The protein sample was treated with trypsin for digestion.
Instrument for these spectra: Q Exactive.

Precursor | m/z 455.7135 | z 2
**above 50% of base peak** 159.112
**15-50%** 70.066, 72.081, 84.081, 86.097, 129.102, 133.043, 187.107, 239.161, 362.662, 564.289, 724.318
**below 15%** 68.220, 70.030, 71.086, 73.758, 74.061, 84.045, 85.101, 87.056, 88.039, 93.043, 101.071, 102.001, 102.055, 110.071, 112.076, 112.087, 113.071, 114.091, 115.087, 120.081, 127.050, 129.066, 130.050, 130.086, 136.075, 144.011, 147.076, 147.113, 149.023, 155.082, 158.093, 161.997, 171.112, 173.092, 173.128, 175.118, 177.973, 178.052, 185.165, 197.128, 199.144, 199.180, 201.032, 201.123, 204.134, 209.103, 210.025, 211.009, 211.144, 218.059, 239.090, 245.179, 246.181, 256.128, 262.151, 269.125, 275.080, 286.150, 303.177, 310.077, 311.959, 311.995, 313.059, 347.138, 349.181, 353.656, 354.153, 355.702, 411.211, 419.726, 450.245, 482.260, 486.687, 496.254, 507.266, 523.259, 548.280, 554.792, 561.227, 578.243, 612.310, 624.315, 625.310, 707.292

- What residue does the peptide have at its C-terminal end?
  It is glycine (G).

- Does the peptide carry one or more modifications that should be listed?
  Yes, list carbamidomethylation on C3.

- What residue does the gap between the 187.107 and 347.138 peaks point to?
  Peak-to-peak difference 160.031; matches cysteine (C) with carbamidomethylation, residue mass 160.031.

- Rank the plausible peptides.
  SVC[+57.0215]GGFRAG (prob. 0.99)

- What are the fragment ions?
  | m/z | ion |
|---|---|
| 72.081 | imm. V |
| 112.087 | imm. R-NH3 |
| 120.081 | imm. F |
| 129.066 | y2-H2O |
| 133.043 | imm. C(cam) |
| 147.076 | y2 |
| 159.112 | a2 |
| 187.107 | b2 |
| 218.059 | int C[+57.0215]G |
| 275.080 | int C[+57.0215]GG |
| 286.150 | y3-NH3 |
| 303.177 | y3 |
| 347.138 | b3 |
| 354.153 | y7-NH3++ |
| 362.662 | y7++ |
| 450.245 | y4 |
| 507.266 | y5 |
| 564.289 | y6 |
| 707.292 | y7-NH3 |
| 724.318 | y7 |

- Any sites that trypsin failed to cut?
  1 left uncut: after R7.

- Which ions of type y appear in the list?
  y2, y3, y4, y5, y6 and y7.

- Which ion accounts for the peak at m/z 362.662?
  At m/z 362.662: y7++, corresponding to the last 7 residues (CGGFRAG), charge 2+.

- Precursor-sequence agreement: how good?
  Calculated m/z 455.7136 implies an error of -0.3 ppm.